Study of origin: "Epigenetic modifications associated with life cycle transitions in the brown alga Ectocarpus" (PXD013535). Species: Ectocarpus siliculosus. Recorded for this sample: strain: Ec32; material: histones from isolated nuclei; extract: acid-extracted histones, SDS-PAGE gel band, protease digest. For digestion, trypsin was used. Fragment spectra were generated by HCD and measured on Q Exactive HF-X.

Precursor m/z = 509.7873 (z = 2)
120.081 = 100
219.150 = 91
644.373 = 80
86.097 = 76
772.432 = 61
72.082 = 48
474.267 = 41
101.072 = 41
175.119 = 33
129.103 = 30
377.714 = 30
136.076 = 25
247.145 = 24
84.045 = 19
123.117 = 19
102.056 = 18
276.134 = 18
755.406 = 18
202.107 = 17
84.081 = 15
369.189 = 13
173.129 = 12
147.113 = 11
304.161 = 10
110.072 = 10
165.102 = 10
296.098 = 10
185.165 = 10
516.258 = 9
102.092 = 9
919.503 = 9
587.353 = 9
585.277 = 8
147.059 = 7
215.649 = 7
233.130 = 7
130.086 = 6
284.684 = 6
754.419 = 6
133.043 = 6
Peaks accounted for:
175.119: y1
304.161: y2
474.267: y4
587.353: y5
644.373: y6
772.432: y7
919.503: y8
247.145: b2
754.419: y7-H2O
755.406: y7-NH3
377.714: y7-H2O²⁺
219.150: a2
276.134: internal FQ
72.082: V immonium
84.045: E-H2O immonium
86.097: L/I immonium
101.072: Q immonium
102.056: E immonium
120.081: F immonium
Candidates: {"VFQGIGIER": "near certain, 99%"}
Modified residues: none
Monoisotopic mass: 1017.5607 Da
Precursor mass error: -0.7 ppm
Explained intensity: 75%
Bonds covered: 7 of 8
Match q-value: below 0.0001
Source protein: Large ribosomal subunit protein bL19c (rpl19, D1J767)
Protein positions: 77-85
Neutral mass: 1017.560 Da
Order not shown by the fragments: G6-I7